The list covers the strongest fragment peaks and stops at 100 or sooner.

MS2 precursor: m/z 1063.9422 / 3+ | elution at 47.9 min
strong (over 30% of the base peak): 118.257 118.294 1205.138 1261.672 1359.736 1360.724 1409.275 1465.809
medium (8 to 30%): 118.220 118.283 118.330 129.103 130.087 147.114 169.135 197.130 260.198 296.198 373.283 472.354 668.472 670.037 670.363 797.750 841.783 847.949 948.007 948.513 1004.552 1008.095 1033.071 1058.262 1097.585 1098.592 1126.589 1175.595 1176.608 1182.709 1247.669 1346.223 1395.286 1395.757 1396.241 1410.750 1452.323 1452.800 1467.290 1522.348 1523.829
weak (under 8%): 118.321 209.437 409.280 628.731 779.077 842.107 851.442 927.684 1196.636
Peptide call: RLGLSSGEFLDRYTVSLIGEGTGLPVVLLK - probable, 90%
Calculated mass: 3188.7809 Da; Error: +7.5 ppm; Matched intensity: 61%; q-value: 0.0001; Source protein: Uncharacterized protein (SAMN02745219_02499, A0A1M6J456); Position in protein: 47-76; Neutral mass: 3188.805 Da; Order not fixed by the main ion series: R1-D11, R12-V15, S16-L17, G21-T22, P25-V26
Assigned peaks:
129.10  y1-H2O
130.09  y1-NH3
147.11  y1
169.14  internal PV-CO
197.13  internal PV
260.20  y2
296.20  internal PVV
373.28  y3
409.28  internal LPVV
472.35  y4
668.47  y6
847.95  b15^2
948.01  b17^2
948.51  b17^2 isotope
1004.55  b18^2
1008.10  y19^2
1033.07  b19^2
1058.26  precursor-NH3^3
1097.59  b20^2
1175.60  b11
1176.61  b22^2
1182.71  y12
1205.14  b23^2
1261.67  b24^2
1359.74  b26^2
1409.28  b27^2
1465.81  b28^2
1522.35  b29^2

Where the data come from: Organism(s): Desulfofundulus sp. TPOSR. The digestion used trypsin. The instrument in this experiment was Orbitrap Exploris 480; ions were fragmented by HCD.